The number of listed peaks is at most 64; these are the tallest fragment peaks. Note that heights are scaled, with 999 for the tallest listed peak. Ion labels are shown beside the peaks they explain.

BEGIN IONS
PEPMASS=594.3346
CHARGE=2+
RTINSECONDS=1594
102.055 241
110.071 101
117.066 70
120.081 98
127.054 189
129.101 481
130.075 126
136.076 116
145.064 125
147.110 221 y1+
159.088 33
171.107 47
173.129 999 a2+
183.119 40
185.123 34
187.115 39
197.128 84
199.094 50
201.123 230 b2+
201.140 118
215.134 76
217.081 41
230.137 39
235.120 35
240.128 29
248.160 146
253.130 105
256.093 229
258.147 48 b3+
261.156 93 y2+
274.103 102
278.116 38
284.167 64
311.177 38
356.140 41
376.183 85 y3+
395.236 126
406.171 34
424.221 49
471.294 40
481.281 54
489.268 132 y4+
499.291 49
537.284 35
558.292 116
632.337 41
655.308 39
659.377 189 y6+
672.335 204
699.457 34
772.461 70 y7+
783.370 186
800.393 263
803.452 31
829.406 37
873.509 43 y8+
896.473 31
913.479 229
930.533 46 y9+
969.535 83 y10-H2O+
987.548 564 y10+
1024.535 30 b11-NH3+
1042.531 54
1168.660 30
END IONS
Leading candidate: TVGGTLGIIDNK
P(correct): 99%
Mods: none
Theoretical neutral mass: 1186.6558 Da
Matched intensity: 38%
Backbone bonds with an ion: 9 of 11
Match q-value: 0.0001
Precursor neutral mass: 1186.655 Da

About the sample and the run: Digest: trypsin.